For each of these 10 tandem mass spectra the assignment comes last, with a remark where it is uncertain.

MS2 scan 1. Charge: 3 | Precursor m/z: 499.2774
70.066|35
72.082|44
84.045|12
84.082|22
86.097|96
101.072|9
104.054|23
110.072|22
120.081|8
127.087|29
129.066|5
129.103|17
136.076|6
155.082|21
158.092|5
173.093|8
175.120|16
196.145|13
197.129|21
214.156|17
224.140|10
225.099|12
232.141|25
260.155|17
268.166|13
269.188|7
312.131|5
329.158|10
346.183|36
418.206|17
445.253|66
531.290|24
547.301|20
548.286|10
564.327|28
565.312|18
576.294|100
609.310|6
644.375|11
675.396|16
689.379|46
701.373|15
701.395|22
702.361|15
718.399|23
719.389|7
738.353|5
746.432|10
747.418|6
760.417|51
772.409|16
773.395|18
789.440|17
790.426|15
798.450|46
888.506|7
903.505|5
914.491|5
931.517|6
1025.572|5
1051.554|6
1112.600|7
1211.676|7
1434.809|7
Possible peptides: no confident match

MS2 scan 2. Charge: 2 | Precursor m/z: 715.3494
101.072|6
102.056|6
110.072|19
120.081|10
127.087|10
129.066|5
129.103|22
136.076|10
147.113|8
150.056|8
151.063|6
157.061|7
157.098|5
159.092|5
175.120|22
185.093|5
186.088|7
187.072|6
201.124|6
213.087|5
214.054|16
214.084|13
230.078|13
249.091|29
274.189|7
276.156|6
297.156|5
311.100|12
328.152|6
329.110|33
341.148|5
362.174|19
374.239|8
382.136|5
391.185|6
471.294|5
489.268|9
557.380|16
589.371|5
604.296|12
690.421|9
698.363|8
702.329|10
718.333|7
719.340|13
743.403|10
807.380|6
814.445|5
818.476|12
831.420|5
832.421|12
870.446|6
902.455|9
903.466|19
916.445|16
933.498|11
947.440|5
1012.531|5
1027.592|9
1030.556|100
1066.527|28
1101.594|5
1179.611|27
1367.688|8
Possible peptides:
  (+27.99)-AGGDAPDQTTTIVR, favoured
Fragment matches: imm(Q) at 101.07; a2 at 129.07; b2 at 157.06; y1 at 175.12; a3 at 186.09; b3 at 214.08; int. GGD at 230.08; y2 at 274.19; b4-H2O at 311.10; b4 at 329.11; int. PDQ at 341.15; b5-H2O at 382.14; y4-NH3 at 471.29; y5 at 589.37; y6 at 690.42; y7 at 818.48; y8 at 933.50; y9 at 1030.56; y10 at 1101.59

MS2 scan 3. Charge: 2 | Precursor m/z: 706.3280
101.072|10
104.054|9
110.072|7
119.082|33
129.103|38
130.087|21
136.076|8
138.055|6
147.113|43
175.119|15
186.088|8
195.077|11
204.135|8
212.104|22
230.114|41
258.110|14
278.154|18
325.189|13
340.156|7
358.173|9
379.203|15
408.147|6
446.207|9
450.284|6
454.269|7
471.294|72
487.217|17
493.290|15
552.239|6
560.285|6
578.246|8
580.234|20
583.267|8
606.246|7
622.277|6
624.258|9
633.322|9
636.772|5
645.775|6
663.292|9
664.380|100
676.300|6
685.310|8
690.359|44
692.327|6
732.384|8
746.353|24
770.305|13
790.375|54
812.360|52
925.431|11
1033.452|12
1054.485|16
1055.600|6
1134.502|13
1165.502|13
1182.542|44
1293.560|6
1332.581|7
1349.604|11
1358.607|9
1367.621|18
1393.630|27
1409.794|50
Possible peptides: unknown

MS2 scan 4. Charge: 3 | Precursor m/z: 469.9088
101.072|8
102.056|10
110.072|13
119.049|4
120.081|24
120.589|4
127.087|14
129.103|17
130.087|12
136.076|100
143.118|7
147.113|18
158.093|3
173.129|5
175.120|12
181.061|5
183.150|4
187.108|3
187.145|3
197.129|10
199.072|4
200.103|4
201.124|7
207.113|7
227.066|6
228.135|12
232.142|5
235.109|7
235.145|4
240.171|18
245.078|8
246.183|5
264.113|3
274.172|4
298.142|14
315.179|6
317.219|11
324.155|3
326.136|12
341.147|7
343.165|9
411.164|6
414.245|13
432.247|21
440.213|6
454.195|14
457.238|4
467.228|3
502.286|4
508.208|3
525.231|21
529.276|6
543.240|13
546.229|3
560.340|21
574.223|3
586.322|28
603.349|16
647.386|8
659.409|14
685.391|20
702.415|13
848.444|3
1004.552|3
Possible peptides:
  EDVQAYVK(+43.01)DAVK, probable
Fragment matches: imm(Q) at 101.07; a1 at 102.06; y1-H2O at 129.10; y1-NH3 at 130.09; imm(Y) at 136.08; y1 at 147.11; int. QA at 200.10; int. AY-CO at 207.11; b2-H2O at 227.07; int. VQ at 228.14; int. AY at 235.11; b2 at 245.08; y2 at 246.18; y3 at 317.22; b3-H2O at 326.14; int. DVQ at 343.17; y4 at 432.25; b4-H2O at 454.20; b5-H2O at 525.23; b5 at 543.24; y5-NH3 at 586.32; y5 at 603.35; y6-NH3 at 685.39; y6 at 702.42

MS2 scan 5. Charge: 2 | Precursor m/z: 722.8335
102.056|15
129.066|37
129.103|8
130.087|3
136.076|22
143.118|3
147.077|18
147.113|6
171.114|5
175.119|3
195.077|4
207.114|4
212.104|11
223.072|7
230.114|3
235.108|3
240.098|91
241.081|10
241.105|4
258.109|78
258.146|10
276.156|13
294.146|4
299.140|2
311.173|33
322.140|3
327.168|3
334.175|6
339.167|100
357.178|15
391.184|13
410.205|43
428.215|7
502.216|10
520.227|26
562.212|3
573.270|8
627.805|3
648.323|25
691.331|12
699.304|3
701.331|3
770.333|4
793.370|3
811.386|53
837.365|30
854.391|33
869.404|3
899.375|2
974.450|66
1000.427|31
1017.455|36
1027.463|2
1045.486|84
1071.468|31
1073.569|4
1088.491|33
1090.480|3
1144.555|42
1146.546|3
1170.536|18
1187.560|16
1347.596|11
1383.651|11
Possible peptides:
  EQVAYYK(+43.01)EDEK, probable
Fragment matches: a1 at 102.06; y1-H2O at 129.10; y1-NH3 at 130.09; imm(Y) at 136.08; int. VA-CO at 143.12; y1 at 147.11; int. VA at 171.11; int. AY-CO at 207.11; a2 at 230.11; int. AY at 235.11; b2-H2O at 240.10; b2-NH3 at 241.08; b2 at 258.11; y2-H2O at 258.15; y2 at 276.16; int. VAY at 334.18; b3-H2O at 339.17; b3 at 357.18; y3 at 391.18; b4-H2O at 410.21; b4 at 428.22; y4-H2O at 502.22; y4 at 520.23; b5-H2O at 573.27; y5 at 691.33; y6-NH3 at 837.37; y6 at 854.39; y7-NH3 at 1000.43; y7 at 1017.46; y8-NH3 at 1071.47; y8 at 1088.49; y9-NH3 at 1170.54; y9 at 1187.56

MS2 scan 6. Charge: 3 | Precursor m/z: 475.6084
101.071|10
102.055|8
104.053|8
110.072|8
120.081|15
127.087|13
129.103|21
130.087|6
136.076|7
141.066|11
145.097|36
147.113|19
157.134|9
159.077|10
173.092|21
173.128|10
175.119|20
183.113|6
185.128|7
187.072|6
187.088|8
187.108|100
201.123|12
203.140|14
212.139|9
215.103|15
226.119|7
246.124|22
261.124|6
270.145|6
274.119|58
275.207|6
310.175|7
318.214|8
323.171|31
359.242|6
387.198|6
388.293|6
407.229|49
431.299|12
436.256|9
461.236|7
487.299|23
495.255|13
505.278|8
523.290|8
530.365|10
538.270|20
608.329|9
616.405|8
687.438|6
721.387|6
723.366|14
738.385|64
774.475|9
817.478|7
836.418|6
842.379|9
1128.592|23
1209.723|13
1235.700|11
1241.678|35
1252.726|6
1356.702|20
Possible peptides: no peptide assigned

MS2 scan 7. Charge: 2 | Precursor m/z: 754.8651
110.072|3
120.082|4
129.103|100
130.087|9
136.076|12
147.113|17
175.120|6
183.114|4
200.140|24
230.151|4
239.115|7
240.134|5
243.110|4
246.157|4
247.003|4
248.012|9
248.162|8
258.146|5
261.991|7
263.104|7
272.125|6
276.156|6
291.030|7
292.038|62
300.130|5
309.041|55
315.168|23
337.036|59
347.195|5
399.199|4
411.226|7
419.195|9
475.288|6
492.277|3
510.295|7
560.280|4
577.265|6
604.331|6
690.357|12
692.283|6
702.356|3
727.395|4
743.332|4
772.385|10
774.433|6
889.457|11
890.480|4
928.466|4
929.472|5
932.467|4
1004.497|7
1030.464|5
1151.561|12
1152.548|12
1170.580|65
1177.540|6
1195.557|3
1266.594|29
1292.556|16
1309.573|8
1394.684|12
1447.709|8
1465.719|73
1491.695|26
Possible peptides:
  AKDFDDAVD(+57.02)KAEK, uncertain
  AKDFDD(+57.02)AVDKAEK, outside chance
Fragment matches, assuming the first: imm(F) at 120.08; y1-H2O at 129.10; y1-NH3 at 130.09; y1 at 147.11; b2-NH3 at 183.11; b2 at 200.14; y2-H2O at 258.15; y2 at 276.16; b3 at 315.17; y3 at 347.20; y4 at 475.29; b5 at 577.27; b6 at 692.28; y8 at 932.47; y9-NH3 at 1030.46; y10-NH3 at 1177.54; y11-NH3 at 1292.56

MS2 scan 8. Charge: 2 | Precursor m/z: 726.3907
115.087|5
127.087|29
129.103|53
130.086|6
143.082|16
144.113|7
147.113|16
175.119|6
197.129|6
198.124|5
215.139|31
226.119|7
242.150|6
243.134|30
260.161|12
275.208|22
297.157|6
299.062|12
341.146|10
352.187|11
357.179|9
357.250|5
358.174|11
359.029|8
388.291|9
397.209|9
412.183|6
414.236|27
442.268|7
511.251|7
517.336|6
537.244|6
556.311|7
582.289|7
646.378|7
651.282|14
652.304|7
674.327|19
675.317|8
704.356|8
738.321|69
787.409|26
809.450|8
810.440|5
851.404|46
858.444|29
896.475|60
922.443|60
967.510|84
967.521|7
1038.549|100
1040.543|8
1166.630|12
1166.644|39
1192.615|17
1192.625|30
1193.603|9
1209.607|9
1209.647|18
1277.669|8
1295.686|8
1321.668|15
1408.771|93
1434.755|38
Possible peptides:
  LEK(+43.01)AASYEEIKK, probable
Fragment matches: y1-H2O at 129.10; y1-NH3 at 130.09; y1 at 147.11; a2 at 215.14; b2 at 243.13; y2 at 275.21; y3 at 388.29; b3-NH3 at 397.21; b3 at 414.24; y4 at 517.34; b5 at 556.31; y5 at 646.38; y6 at 809.45; y7 at 896.48; y8 at 967.51; y9 at 1038.55; y10-NH3 at 1192.63; y10 at 1209.65; y11-NH3 at 1321.67

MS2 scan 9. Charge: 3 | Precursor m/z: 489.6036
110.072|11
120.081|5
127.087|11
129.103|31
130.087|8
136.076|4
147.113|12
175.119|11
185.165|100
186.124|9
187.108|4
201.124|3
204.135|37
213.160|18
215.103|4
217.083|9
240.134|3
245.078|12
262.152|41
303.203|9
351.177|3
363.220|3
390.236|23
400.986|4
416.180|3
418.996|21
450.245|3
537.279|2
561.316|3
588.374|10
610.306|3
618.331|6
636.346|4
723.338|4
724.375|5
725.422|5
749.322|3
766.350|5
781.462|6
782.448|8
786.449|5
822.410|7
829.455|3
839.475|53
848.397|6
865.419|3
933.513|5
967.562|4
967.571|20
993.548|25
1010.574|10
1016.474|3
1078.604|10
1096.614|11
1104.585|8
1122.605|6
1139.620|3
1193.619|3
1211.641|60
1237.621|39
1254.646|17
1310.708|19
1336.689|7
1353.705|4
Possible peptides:
  LVDEK(+43.01)GGHVVSVGK, probable
Fragment matches: imm(H) at 110.07; y1-H2O at 129.10; y1-NH3 at 130.09; y1 at 147.11; a2 at 185.17; y2-H2O at 186.12; y2-NH3 at 187.11; y2 at 204.14; b2 at 213.16; int. VD at 215.10; int. DE-CO at 217.08; int. DE at 245.08; y3 at 303.20; int. GGHV at 351.18; y7 2+ at 363.22; y4 at 390.24; int. DEK(+43.01) at 416.18; y6 at 588.37; y8 at 782.45; y9 at 839.48; y10-NH3 at 993.55; y10 at 1010.57; y11 at 1139.62; y12-NH3 at 1237.62; y12 at 1254.65; y13-NH3 at 1336.69; y13 at 1353.71

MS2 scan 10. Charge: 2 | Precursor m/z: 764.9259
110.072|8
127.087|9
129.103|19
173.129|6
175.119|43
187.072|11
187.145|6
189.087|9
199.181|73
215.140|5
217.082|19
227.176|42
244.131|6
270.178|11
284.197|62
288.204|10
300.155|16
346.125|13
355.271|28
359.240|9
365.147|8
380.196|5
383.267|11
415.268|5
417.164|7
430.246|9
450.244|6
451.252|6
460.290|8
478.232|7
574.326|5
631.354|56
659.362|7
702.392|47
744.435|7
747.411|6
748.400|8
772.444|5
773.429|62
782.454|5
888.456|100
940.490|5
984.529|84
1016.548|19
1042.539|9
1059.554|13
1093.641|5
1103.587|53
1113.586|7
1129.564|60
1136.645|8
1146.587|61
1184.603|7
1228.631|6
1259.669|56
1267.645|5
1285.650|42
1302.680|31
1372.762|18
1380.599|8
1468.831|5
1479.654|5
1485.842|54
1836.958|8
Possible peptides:
  IIGVSK(+43.01)DAAGNTALR, probable
Fragment matches: y1 at 175.12; int. DA at 187.07; a2 at 199.18; b2 at 227.18; int. GVS at 244.13; b3 at 284.20; y2 at 288.20; a4 at 355.27; y3 at 359.24; b4 at 383.27; y4 at 460.29; y5 at 574.33; y6 at 631.35; y7 at 702.39; y8 at 773.43; y9 at 888.46; y10-NH3 at 1042.54; y10 at 1059.55; y11-NH3 at 1129.56; y11 at 1146.59; y12-NH3 at 1228.63; y13-NH3 at 1285.65; y13 at 1302.68

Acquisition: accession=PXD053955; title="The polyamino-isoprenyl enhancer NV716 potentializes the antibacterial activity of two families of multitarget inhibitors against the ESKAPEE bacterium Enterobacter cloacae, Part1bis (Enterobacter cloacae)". Biological source: Enterobacter cloacae. Proteins were subjected to digestion with trypsin. Recorded on Q Exactive Plus. The peak lists were processed by MaxQuant, which moves fragments of known charge to their 1+ m/z.